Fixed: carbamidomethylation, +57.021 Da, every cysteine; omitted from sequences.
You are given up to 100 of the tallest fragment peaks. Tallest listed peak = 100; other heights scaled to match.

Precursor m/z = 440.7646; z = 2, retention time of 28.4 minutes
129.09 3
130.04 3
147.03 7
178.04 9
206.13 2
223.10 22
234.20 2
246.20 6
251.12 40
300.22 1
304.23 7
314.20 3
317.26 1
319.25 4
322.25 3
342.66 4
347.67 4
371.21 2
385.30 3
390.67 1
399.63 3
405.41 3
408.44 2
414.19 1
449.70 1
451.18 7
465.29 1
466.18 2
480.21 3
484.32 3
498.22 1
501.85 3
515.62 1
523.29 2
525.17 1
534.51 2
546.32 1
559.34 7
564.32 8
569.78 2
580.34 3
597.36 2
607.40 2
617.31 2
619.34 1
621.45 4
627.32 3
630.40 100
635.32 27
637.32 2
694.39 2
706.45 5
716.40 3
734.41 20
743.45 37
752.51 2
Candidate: HLAELAVK (confidence 0.99)
Theoretical neutral mass: 879.5178 Da | Precursor mass error: -3.6 ppm | Backbone bonds with an ion: 7 of 7 | Source protein: Protein shisa-9 (Shisa9, Q9CZN4) | Species: Mus musculus | Residues whose order the peaks leave open: none
Identified fragments: 129.09 y_1-H2O | 130.04 y_1-NH3 | 147.03 y_1 | 223.10 a_2 | 246.20 y_2 | 251.12 b_2 | 304.23 b_3-H2O | 322.25 b_3 | 451.18 b_4 | 559.34 y_5 | 564.32 b_5 | 617.31 b_6-H2O | 630.40 y_6 | 635.32 b_6 | 706.45 a_7 | 716.40 b_7-H2O | 734.41 b_7 | 743.45 y_7

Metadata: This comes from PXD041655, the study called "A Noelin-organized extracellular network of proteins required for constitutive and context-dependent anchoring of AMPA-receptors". Species listed for the study: Mus musculus and Rattus norvegicus. Experimental condition: method: Orbitrap Elite, nanoLC-MS/MS, CID top-10, positive; genotype: wild type; treatment: affinity purification with anti-GluA1-4 antibody mix. Enzyme used for proteolysis: trypsin. Tandem mass spectra were obtained by CID. Fragments were measured at unit resolution, so match them within 0.5 m/z.